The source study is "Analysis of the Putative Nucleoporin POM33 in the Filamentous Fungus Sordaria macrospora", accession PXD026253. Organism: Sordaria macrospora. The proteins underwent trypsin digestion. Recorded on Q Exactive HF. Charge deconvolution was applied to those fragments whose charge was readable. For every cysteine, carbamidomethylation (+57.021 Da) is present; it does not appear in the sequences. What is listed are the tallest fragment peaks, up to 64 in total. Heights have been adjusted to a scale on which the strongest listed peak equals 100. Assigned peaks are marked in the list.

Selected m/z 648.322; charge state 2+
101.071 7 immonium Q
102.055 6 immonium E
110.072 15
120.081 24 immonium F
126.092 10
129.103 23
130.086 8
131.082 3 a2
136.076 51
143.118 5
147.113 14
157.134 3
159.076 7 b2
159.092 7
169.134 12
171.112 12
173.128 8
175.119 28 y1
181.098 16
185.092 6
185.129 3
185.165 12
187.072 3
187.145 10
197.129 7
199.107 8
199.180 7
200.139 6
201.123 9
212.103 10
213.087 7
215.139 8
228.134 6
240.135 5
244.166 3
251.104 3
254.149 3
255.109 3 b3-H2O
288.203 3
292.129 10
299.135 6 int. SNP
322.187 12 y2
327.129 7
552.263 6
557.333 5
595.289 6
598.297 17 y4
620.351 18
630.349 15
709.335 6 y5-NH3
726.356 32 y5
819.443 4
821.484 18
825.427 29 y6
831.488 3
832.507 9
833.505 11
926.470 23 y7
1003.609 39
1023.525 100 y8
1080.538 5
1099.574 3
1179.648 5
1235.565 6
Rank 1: ASNPTVQFEFR [very high, 99%]
Calculated mass: 1294.6306 Da | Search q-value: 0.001 | Protein match: Major facilitator superfamily (MFS) profile domain-containing protein (SMACR_08038, A0A8S8ZRH2) | Taxon: Sordaria macrospora | Precursor neutral mass: 1294.629 Da | Termini: one end was not made by the enzyme